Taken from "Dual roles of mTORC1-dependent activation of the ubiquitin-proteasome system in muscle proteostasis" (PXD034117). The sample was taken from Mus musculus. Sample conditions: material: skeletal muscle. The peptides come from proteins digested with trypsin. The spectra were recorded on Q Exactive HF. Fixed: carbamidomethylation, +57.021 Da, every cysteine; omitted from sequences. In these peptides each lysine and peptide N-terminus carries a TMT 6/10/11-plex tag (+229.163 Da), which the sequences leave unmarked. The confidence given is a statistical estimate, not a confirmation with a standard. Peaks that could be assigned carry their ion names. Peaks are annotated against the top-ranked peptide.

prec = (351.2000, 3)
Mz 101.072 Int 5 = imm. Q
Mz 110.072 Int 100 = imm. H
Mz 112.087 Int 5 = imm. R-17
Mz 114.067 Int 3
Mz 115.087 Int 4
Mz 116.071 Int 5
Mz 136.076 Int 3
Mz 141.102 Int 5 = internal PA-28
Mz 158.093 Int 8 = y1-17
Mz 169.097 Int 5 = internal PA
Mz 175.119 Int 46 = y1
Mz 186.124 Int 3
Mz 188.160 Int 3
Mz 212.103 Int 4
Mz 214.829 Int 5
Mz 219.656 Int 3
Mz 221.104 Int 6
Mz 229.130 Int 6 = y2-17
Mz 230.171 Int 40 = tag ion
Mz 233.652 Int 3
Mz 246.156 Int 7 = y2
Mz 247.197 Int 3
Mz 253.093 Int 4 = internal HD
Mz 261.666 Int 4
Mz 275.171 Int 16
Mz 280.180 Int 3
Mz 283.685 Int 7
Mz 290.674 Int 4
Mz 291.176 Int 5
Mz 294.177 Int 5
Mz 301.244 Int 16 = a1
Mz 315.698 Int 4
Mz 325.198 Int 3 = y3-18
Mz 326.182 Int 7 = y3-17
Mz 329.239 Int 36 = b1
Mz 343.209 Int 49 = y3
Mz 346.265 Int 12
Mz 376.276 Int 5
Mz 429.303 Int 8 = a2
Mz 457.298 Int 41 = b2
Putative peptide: VQHDPAR (confidence 0.99)
Modifications: only the fixed ones; Formula: C42[13C]4H75N14[15N]O13; Error: +0.8 ppm; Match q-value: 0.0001; Precursor neutral mass: 1050.578 Da